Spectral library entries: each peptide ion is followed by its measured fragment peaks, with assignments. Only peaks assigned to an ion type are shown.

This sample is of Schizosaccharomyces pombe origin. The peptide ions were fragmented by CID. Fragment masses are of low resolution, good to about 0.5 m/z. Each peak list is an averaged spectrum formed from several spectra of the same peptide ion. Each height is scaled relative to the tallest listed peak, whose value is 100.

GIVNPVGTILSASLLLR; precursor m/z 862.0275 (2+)
1339.80: 100.0 y13
759.50: 83.2 y7
1143.60: 62.5 y11
601.40: 44.6 y5
985.60: 42.1 y9
672.50: 39.4 y6
833.40: 37.6 y16++ or b9-H2O
1340.80: 35.7 y13 iso1
1086.60: 30.9 y10
670.60: 30.6 y13++
727.50: 26.5 y14++
964.50: 20.5 b10
872.50: 19.5 y8
514.40: 18.2 y4
1144.70: 18.0 y11 iso1
661.50: 17.8 y13-H2O++
1321.80: 17.5 y13-H2O
946.50: 16.9 b10-H2O
760.50: 16.4 y7 iso1
1453.80: 16.1 y14
563.40: 16.0 b6-NH3 or y11-H2O++
1051.60: 14.0 b11
768.10: 13.9 y15-H2O++
1122.60: 13.4 b12
720.40: 13.2 b8-H2O
1242.80: 12.9 y12
851.50: 12.9 b9
986.60: 12.0 y9 iso1
1087.60: 11.8 y10 iso1
853.20: 11.7 parent-H2O++
580.40: 10.7 b6
1104.60: 10.7 b12-H2O
620.30: 10.5 b7-NH3
1435.80: 10.3 b15
1034.60: 9.8 b11-NH3
1125.70: 9.8 y11-H2O
1033.60: 9.4 b11-H2O
673.50: 9.3 y6 iso1
1454.70: 9.3 y14 iso1
738.40: 9.2 b8
1548.80: 8.8 b16
637.40: 8.4 b7
1209.70: 8.1 b13
288.30: 8.0 y2
873.60: 7.9 y8 iso1
602.40: 7.6 y5 iso1
Reliability: confident, 99%

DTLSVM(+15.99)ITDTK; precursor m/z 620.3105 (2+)
611.20: 100.0 parent-H2O++
910.40: 50.6 y8
724.40: 34.7 y6
512.40: 28.7 y9++
363.20: 26.7 y3
823.50: 22.0 y7
464.40: 18.8 y4
877.40: 18.3 b8
776.30: 12.6 b7
859.40: 12.4 b8-H2O
577.30: 12.1 y5
498.30: 10.7 b5-H2O
992.30: 10.5 b9
1023.50: 9.9 y9
248.20: 9.5 y2
312.10: 8.9 b3-H2O
758.40: 8.0 b7-H2O
911.40: 6.9 y8 iso1
417.30: 5.6 b4
663.40: 4.9 b6
725.50: 4.7 y6 iso1
645.30: 4.5 b6-H2O
516.20: 4.4 b5
706.30: 4.3 y6-H2O
Reliability: confident, 99%

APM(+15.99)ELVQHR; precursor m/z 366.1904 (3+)
342.60: 100.0 y8+++
464.90: 28.1 y7++
513.20: 22.7 y8++
440.20: 13.9 y3
558.30: 8.5 b5
312.20: 6.6 y2
445.20: 3.3 b4
441.30: 3.3 y3 iso1
169.10: 3.2 b2
175.20: 2.8 y1
559.30: 2.7 b5 iso1
Reliability: confident, 99%